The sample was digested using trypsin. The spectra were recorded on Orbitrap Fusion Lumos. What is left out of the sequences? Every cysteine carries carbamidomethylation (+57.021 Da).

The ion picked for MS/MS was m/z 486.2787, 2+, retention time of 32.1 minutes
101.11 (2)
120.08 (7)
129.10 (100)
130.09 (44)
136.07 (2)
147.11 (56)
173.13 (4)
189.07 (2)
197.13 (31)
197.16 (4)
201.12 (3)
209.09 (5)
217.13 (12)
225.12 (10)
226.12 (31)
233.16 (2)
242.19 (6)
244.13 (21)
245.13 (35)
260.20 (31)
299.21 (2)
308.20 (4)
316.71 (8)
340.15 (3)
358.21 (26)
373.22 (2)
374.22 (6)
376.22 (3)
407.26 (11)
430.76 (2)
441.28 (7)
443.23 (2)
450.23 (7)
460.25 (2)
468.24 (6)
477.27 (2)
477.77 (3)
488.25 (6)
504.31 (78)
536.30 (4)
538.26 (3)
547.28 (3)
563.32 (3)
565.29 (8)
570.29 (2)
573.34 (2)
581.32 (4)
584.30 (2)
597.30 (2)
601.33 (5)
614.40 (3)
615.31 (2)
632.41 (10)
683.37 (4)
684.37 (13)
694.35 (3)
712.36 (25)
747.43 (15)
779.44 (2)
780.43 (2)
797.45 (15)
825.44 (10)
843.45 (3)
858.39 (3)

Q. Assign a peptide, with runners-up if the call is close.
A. {"[-17.0265]-QLDKPFLK": 0.99}

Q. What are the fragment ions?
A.
ion	m/z
Imm-K	101.11
Imm-F	120.08
y1-H2O	129.10
y1-NH3	130.09
y1	147.11
a2	197.13
int PF-CO	217.13
b2	225.12
y2-H2O	242.19
int DK	244.13
int PF	245.13
y2	260.20
y5-NH3(2+)	308.20
y5(2+)	316.71
b3	340.15
int PFL	358.21
int KPF	373.22
y6(2+)	374.22
y3	407.26
y7(2+)	430.76
b4-H2O	450.23
b4	468.24
p-H2O(2+)	477.27
int DKPF	488.25
y4	504.31
b5-H2O	547.28
b5	565.29
y5	632.41
a6	684.37
b6-H2O	694.35
b6	712.36
y6	747.43
a7	797.45
b7	825.44

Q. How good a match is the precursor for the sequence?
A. Referenced to the computed m/z of 486.2817, the error is -6.1 ppm.

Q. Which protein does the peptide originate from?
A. Glycoside hydrolase family 92 (Fjoh_2358, A5FHD9), residues 746 to 753.